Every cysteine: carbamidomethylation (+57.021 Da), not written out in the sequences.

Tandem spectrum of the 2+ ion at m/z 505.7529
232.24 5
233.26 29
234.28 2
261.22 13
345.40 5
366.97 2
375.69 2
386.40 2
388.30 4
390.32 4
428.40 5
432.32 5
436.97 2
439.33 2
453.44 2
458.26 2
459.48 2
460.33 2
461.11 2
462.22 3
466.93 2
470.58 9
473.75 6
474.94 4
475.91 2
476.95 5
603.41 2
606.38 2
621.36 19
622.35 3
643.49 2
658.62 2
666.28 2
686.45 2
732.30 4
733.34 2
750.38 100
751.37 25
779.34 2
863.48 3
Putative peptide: FIEEM(ox)LGR (99%)
Modified residues: oxidation on M5
Molecular formula: C44H71N11O14S
Calculated monoisotopic mass: 1009.4903 Da
Mass error: +1.0 ppm
Share of listed intensity explained: 73%
Neutral mass: 1009.491 Da
Marked peaks:
232.24 y2
345.40 y3
621.36 y5
750.38 y6
863.48 y7
432.32 y7 2+
261.22 b2
390.32 b3
732.30 y6-H2O
233.26 a2
622.35 y5 iso1
751.37 y6 iso1

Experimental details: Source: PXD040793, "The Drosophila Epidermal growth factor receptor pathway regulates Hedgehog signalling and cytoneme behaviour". The sample was obtained from Drosophila melanogaster. Experimental condition: material: whole larvae; genotype: act-Gal4, Gal80ts > UAS-Ihog-RFP; treatment: RFP-Trap pull-down of Ihog-RFP; time: 18 h transgene expression; extract: RFP-Trap immunoprecipitate. The sample was digested using trypsin. Acquisition: CID on LTQ Orbitrap Velos. Low-resolution MS/MS; allow 0.5 m/z on fragment masses.